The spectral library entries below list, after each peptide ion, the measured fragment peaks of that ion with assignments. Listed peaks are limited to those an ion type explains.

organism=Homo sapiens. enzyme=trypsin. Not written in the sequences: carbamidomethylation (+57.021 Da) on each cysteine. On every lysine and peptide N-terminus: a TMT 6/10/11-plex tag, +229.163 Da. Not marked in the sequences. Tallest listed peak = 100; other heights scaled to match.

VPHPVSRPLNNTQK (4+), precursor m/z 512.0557
101.071 2 imm(Q)
110.072 49 imm(H)
169.133 27 internal PV-CO
197.128 3 internal PV
207.124 13 internal PH-CO
230.170 51 cleaved tag
235.119 6 internal PH
282.179 2 b3++
301.244 26 a1
329.238 100 b1
376.276 31 y1
426.291 25 b2
440.263 2 internal PVSR
487.310 10 y2-NH3
504.335 16 y2
535.356 12 a3
563.351 32 b3
605.385 3 y3
643.869 7 y9++
684.893 5 y10-NH3++
693.408 6 y10++
719.423 3 y4
741.938 11 y11++
1026.583 2 y7-NH3
1043.607 3 y7
Conf.: very high